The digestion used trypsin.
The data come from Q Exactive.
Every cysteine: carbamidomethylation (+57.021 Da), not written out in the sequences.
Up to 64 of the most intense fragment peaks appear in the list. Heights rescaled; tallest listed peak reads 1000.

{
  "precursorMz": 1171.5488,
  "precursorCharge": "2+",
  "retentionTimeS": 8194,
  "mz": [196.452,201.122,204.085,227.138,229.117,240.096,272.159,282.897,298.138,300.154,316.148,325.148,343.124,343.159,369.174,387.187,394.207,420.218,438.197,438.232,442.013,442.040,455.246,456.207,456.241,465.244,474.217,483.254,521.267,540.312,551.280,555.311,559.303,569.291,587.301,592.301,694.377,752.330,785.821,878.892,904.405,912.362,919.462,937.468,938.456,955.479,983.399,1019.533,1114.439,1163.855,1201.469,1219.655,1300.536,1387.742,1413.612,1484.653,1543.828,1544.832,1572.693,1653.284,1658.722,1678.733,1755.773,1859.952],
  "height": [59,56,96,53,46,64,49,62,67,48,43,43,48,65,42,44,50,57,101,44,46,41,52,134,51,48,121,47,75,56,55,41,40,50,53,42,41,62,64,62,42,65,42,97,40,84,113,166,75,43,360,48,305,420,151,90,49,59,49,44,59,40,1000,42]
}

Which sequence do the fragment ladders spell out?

From precursor m/z 1171.5488 and charge 2+, the neutral mass comes to 2341.083 Da.

The y-ion series, read from the C-terminus, with a start of 19.018 (water plus a proton):
y? 420.218: +401.200 = an unresolved gap
y? 521.267: +101.049 = T
y? 592.301: +71.034 = A
y? 752.330: +160.029 = C(+57.02)
y? 912.362: +160.032 = C(+57.02)
y? 983.399: +71.037 = A
y? 1114.439: +131.040 = M
y? 1201.469: +87.030 = S
y? 1300.536: +99.067 = V
y? 1413.612: +113.076 = L/I
y? 1484.653: +71.041 = A
y? 1658.722: +174.069 = maybe S + S
y? 1755.773: +97.051 = P
Last y ion to whole peptide (MH+): 586.32 = an unresolved gap

b ions in order from the N-terminus, measured from a proton (1.007):
b? 272.159: +271.152 = an unresolved gap
b? 387.187: +115.028 = D
b? 474.217: +87.030 = S
b? 587.301: +113.084 = L/I

These singly charged ions give only part of the sequence: (271.152 Da)DSLP(174.069 Da)ALVSMACCAT(401.200 Da). Mass does not tell L from I, so L stands for either.

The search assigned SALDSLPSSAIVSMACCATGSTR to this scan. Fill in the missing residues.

271.152 = SAL (calculated 271.153)
174.069 = SS (calculated 174.064)
401.200 = GSTR (calculated 401.202)
Its calculated mass is 2341.071 Da, and the precursor gives 2341.083.

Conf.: 99%
Labelled peaks: 1755.77 y(17), 1201.47 y(11), 1300.54 y(12), 1413.61 y(13), 456.21 b(5)-H2O, 474.22 b(5), 983.40 y(9), 1484.65 y(14), 521.27 y(5), 1114.44 y(10), 298.14 int. LDS-H2O, 912.36 y(8), 343.16 int. PSSA, 752.33 y(7), 1658.72 y(16), 420.22 y(4), 201.12 int. SL, 587.30 b(6), 456.24 int. PSSAI, 569.29 b(6)-H2O, 272.16 b(3), 300.15 int. ALD, 229.12 int. LD, 387.19 b(4), 316.15 int. LDS, 369.17 b(4)-H2O, 592.30 y(6), 555.31 int. PSSAIV, 559.30 a(6)
Apparently also in the isolation window: ASGPGLNTTGVPASLPVEFTIDAK (2+), giving 483.25 b(6), 694.38 y(6), 955.48 b(11), 1019.53 y(9), 1219.66 y(11), 1387.74 y(13), 1543.83 y(15)